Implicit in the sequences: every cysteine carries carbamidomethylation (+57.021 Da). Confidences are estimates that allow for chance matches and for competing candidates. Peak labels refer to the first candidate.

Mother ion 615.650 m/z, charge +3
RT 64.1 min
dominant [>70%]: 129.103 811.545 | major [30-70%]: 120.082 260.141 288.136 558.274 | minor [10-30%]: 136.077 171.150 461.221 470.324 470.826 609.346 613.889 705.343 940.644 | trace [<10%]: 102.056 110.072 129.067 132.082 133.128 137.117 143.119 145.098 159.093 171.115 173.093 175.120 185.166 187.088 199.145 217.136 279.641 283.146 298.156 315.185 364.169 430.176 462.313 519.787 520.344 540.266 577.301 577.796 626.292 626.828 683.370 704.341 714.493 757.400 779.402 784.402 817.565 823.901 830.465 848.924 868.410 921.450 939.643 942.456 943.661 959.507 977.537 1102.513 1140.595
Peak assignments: y3 +CGK 364.169 | y4 +P 461.221 | y5 +P 558.274 | y5 2+ 279.641 | y6 +F 705.343 | y7 +Y 868.410 | y9 +SF 1102.513 | y14 2+ 823.901 | b2 +VV 199.145 | b8 830.465 | b9 +F 977.537 | b10 +Y 1140.595 | y1-H2O 129.103 | a2 171.150 | Imm-F 120.082 | Imm-Y 136.077
Best hit: VVSDKTLSFYFPPCGK
Estimated probability: 99%
Elemental formula: C86H129N19O24S
Calculated monoisotopic mass: 1843.9179 Da
Matched intensity: 41%
Backbone bonds with an ion: 8 of 15
Precursor neutral mass: 1843.928 Da
Residues the ladder does not order: S3-L7, C14-K16

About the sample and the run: The sample material stems from Homo sapiens. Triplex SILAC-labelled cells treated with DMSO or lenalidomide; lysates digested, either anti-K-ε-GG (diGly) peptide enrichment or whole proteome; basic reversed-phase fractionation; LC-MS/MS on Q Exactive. Sample details: extract: whole proteome; method: triplex SILAC (light/medium/heavy), basic reversed-phase fractionation, Q Exactive; silac mix: light DMSO, medium lenalidomide 1 uM, heavy lenalidomide 10 uM; fraction: 23. The digestion used trypsin. For these spectra the fragmentation method was HCD.